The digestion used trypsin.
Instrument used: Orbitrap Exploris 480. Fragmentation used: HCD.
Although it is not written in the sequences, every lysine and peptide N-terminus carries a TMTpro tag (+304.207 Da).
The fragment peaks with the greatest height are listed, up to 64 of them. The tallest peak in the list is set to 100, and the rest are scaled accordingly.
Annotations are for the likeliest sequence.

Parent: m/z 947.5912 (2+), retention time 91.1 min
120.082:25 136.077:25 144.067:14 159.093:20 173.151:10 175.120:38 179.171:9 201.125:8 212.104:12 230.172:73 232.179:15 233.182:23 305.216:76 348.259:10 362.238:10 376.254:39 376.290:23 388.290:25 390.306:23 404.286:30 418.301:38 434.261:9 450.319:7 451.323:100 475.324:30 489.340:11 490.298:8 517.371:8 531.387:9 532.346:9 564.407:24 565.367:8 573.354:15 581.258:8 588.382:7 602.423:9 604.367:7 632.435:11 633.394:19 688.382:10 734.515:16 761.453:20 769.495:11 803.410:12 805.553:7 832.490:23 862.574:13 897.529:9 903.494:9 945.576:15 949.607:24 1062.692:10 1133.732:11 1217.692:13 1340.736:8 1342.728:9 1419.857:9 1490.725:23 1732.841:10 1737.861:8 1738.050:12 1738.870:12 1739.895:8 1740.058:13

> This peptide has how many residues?
Number of residues: 14.

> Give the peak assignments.
whole tag 305.216, a1 348.259, b1 376.254, y1 451.323, b2 475.324, b3 532.346, y2 564.407, b4 633.394, y4 734.515, b5 761.453, y5 805.553, b6 832.490, y6 862.574, b7 945.576, y7 949.607, y8 1062.692, y9 1133.732, b11 1217.692, y12 1419.857

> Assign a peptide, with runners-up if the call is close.
AVGTQALSGAGLLK
Estimated confidence: very strong, 99%
Not ruled out: none found

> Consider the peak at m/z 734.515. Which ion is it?
m/z 734.515 is y4: the last 4 residues (GLLK), charge 1+.

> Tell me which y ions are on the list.
y1, y2, y4, y5, y6, y7, y8, y9 and y12.